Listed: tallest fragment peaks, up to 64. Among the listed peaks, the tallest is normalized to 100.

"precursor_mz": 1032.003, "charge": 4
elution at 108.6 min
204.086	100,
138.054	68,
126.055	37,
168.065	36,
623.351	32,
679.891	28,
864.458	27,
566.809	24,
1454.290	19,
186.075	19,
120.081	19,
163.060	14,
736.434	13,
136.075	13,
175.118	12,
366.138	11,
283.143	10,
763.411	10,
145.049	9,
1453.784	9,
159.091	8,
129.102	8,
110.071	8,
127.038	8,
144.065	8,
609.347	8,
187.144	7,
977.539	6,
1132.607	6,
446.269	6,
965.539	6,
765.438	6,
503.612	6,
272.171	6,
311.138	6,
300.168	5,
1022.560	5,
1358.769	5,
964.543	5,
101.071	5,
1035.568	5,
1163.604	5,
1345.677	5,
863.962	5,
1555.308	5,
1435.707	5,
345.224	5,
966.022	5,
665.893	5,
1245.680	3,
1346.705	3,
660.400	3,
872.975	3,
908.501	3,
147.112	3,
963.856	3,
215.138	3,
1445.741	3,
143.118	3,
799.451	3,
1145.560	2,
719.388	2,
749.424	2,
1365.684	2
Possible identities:
1. LSLHRPALEDLLLGSEAN[Glycan:HexNAc2Hex5]LTCTLTGLR isolated at M+2, 0.90
Modified residues: an N-glycan of composition HexNAc2Hex5 on N18
Matched intensity: 68%
Cleavages seen: 13 of 26
Precursor neutral mass: 4123.983 Da (M+2 peak)
Order taken from the database: L1-D10, G14-E16, T22-L23, G25-L26
Peak identities: oxonium HexNAc = 204.09, oxonium HexNAc fragment = 138.05, oxonium HexNAc-2H2O = 168.07, b11²⁺ = 623.35, b12²⁺ = 679.89, y8 = 864.46, b10²⁺ = 566.81, Y0²⁺ isotope = 1454.29, oxonium HexNAc-H2O = 186.08, b13²⁺ = 736.43, y1 = 175.12, oxonium HexHexNAc = 366.14, y7 = 763.41, Y0²⁺ = 1453.78, H immonium = 110.07, oxonium HexNAc fragment = 144.07, internal-LT-CO = 187.14, y9 = 977.54, b10 = 1132.61, y4 = 446.27, b12 = 1358.77, b16-H2O²⁺ = 863.96, Y1²⁺ = 1555.31, y14 = 1435.71, y3 = 345.22, b11 = 1245.68, y6 = 660.40, b16²⁺ = 872.98, b17²⁺ = 908.50, internal-LT = 215.14, b15-H2O²⁺ = 799.45

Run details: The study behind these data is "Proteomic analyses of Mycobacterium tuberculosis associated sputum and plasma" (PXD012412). The study's record names Mycobacterium tuberculosis and Homo sapiens. Experimental condition: extract: FASP tryptic digest. The digesting enzyme was trypsin. Note that the data were acquired on Q Exactive with HCD fragmentation.